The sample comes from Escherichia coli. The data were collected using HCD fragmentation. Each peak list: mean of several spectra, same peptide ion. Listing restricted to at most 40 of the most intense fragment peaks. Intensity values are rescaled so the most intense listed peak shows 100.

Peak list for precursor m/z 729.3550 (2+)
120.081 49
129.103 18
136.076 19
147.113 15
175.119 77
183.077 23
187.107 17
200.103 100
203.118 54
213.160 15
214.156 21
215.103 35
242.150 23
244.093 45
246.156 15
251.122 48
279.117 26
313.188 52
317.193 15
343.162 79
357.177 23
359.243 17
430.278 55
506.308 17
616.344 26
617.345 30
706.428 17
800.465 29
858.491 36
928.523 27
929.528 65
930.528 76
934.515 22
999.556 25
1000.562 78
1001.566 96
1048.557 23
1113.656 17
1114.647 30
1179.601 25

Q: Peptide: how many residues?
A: Peptide length = 12 residues.

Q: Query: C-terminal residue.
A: R = arginine.

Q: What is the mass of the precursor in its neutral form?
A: From (m/z − 1.00728) × 2 we get 1456.695 Da.

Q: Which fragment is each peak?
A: 175.12 [y1 +R], 359.24 [y3 +AI], 506.31 [y4 +F], 706.43 [y6 +SL], 934.52 [y8 +NN], 1048.56 [y9 +N], 1179.60 [y10 +M], 279.12 [b2 +FM], 251.12 [a2], 120.08 [immonium F]

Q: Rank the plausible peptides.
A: FMMNNNSLFAIR [high]